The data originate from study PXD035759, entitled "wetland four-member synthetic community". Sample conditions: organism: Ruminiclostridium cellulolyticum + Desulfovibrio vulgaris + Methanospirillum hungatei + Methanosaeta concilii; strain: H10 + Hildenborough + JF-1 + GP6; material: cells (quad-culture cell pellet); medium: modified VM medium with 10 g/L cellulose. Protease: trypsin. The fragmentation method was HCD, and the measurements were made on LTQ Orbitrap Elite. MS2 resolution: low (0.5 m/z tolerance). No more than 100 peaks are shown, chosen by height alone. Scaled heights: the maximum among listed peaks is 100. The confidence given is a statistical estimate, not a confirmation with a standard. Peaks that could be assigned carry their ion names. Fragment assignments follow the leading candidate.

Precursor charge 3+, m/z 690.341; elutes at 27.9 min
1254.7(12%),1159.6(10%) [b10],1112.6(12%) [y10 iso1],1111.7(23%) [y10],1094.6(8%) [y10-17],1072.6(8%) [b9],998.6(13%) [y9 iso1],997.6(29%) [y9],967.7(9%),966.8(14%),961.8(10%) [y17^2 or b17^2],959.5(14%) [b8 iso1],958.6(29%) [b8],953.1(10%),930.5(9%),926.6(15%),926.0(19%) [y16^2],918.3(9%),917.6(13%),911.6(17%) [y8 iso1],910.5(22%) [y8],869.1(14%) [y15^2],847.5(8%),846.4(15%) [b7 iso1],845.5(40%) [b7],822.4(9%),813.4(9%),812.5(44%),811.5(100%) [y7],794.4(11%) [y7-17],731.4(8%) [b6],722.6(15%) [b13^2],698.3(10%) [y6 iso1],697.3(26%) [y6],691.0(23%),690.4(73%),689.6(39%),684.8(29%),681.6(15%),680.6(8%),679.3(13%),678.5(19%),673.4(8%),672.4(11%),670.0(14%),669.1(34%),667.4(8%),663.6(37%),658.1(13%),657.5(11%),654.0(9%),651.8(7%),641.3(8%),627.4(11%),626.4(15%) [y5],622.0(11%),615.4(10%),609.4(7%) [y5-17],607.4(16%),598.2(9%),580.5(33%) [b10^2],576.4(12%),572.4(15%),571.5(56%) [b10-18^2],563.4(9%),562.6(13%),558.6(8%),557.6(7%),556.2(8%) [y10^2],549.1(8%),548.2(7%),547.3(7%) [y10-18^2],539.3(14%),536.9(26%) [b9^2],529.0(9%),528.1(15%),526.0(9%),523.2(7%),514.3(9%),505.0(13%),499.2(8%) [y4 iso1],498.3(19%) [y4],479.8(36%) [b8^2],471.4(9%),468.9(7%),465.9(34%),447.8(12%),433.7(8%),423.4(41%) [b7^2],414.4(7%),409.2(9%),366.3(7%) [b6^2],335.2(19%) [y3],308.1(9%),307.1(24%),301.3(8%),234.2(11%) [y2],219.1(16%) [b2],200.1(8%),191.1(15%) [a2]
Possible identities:
#1 M[+15.9949]ANLRENINSVNAQYTSK, probability 99%
Formula: C85H141N27O31S
Protein: Phage shock protein A, PspA (Ccel_0025, B8I3T6)
Location: 147-164
Observed mass: 2068.001 Da